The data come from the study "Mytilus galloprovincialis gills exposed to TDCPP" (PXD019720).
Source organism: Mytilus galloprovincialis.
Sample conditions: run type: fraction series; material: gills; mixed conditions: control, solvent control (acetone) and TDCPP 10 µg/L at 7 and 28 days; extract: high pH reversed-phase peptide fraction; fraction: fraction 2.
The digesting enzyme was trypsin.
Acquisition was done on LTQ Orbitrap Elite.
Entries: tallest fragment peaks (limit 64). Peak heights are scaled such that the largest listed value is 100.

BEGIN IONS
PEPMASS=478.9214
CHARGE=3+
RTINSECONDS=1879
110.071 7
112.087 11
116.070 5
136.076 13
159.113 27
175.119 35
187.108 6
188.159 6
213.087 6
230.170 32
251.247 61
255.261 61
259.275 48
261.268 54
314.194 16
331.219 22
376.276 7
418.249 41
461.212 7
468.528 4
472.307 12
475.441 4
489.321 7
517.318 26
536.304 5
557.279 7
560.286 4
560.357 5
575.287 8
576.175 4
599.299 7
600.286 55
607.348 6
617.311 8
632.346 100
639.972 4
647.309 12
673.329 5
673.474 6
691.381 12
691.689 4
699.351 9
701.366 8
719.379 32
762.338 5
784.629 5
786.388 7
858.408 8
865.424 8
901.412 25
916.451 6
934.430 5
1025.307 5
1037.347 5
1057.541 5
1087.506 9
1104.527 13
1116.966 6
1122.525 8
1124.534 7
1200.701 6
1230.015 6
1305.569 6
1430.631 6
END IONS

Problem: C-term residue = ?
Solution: Arginine, symbol R.

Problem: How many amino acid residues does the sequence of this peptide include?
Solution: It has 11 residues.

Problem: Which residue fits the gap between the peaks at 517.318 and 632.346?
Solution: Between the peaks lies a gap of 115.028, matching aspartate (D), for which the residue mass is 115.027.

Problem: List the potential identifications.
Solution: (+229.16)-TSVDSVGNDRR, very high, 99%

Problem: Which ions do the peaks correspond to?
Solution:
112.087,immonium R-NH3
159.113,internal SV-CO
175.119,y1
187.108,internal SV
230.170,whole tag
314.194,y2-NH3
331.219,b1
418.249,b2
489.321,a3
517.318,b3
560.286,y4
599.299,y5-H2O
600.286,y5-NH3
617.311,y5
632.346,b4
691.381,a5
699.351,y6-NH3
701.366,b5-H2O
719.379,b5
786.388,y7-NH3
901.412,y8-NH3
1087.506,b9-NH3
1104.527,b9

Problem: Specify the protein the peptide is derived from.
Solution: Uncharacterized protein (MGAL_10B055727, A0A8B6DMB9), residues 41 to 51.